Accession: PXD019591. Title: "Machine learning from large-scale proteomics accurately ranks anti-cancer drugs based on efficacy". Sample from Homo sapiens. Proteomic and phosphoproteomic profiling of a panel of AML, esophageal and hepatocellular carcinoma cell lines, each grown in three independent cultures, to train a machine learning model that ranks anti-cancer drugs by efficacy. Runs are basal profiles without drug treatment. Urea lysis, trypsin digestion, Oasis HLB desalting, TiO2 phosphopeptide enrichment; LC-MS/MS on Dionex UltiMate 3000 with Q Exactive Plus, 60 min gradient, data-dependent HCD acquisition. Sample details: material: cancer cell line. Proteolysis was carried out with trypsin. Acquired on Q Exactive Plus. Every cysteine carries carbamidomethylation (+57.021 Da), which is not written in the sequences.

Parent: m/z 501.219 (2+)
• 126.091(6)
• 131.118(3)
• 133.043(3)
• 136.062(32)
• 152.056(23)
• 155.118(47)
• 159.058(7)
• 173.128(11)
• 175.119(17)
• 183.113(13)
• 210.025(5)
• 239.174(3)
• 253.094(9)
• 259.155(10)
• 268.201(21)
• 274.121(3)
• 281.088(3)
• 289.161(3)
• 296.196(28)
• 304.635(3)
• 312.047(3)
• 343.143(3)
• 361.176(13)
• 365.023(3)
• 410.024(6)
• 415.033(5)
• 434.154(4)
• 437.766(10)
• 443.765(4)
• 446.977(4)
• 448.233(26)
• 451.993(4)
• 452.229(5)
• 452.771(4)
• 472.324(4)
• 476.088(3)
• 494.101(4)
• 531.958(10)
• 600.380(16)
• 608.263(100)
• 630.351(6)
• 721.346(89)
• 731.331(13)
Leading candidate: S[Phospho]ILCCLR (95%)
Molecular formula: C37H69N12O14PS2
Calculated monoisotopic mass: 1000.4235 Da
Share of listed intensity explained: 54%
Backbone bonds with an ion: 4 of 6
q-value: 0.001
Assigned peaks:
• 126.091(6) n/a
• 131.118(3) n/a
• 133.043(3) imm C(cam)
• 136.062(32) n/a
• 152.056(23) n/a
• 155.118(47) n/a
• 159.058(7) n/a
• 173.128(11) n/a
• 175.119(17) y(1)
• 183.113(13) b(2)-H3PO4
• 210.025(5) n/a
• 239.174(3) n/a
• 253.094(9) a(2)
• 259.155(10) n/a
• 268.201(21) n/a
• 274.121(3) internal-LC
• 281.088(3) b(2)
• 289.161(3) n/a
• 296.196(28) b(3)-H3PO4
• 304.635(3) y(4)^2
• 312.047(3) n/a
• 343.143(3) n/a
• 361.176(13) y(5)^2
• 365.023(3) n/a
• 410.024(6) n/a
• 415.033(5) n/a
• 434.154(4) internal-LCC
• 437.766(10) n/a
• 443.765(4) n/a
• 446.977(4) n/a
• 448.233(26) y(3)
• 451.993(4) n/a
• 452.229(5) parent-H3PO4^2
• 452.771(4) n/a
• 472.324(4) n/a
• 476.088(3) n/a
• 494.101(4) n/a
• 531.958(10) n/a
• 600.380(16) n/a
• 608.263(100) y(4)
• 630.351(6) n/a
• 721.346(89) y(5)
• 731.331(13) n/a